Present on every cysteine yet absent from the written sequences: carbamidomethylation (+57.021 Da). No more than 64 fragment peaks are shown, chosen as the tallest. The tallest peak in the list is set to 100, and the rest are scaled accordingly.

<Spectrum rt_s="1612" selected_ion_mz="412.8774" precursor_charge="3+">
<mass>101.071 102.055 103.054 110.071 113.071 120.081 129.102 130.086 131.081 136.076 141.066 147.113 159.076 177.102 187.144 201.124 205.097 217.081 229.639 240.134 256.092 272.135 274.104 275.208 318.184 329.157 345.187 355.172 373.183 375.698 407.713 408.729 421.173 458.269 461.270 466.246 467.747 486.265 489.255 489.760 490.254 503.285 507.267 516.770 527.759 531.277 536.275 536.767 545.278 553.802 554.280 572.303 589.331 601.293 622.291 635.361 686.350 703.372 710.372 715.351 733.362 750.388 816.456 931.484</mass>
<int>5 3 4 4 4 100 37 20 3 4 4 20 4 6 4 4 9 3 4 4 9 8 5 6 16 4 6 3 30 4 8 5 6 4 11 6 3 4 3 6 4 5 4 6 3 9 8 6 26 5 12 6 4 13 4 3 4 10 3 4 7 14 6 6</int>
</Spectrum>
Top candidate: FGTDLNQGEKK
Confidence: almost certain
Also possible: n/a
Modifications: none | Chemical formula: C53H85N15O19 | Calculated mass: 1235.6146 Da | Matched intensity: 60% | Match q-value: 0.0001 | From protein: Striatin-4 (STRN4, Q9NRL3) | Observed mass: 1235.610 Da | Order not fixed by the main ion series: G8-E9
Peak annotations: 120.081 [immonium F], 129.102 [y(1)-H2O], 545.278 [y(10)^2], 147.113 [y(1)], 130.086 [y(1)-NH3], 461.270 [y(4)], 703.372 [y(6)], 205.097 [b(2)], 256.092 [internal GTD-H2O], 536.275 [y(10)-H2O^2], 931.484 [y(8)], 572.303 [y(5)-NH3], 816.456 [y(7)], 275.208 [y(2)], 516.770 [y(9)^2], 466.246 [y(8)^2], 177.102 [a(2)], 421.173 [b(4)], 101.071 [immonium Q], 408.729 [y(7)^2], 274.104 [internal GTD], 589.331 [y(5)], 686.350 [y(6)-NH3], 141.066 [internal GT-H2O], 159.076 [internal GT], 102.055 [immonium E], 131.081 [internal GT-CO], 217.081 [internal TD]

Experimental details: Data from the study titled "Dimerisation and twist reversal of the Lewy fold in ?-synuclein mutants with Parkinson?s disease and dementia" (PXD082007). The analysed material came from Homo sapiens. The protease here was trypsin. Spectra were acquired by HCD fragmentation.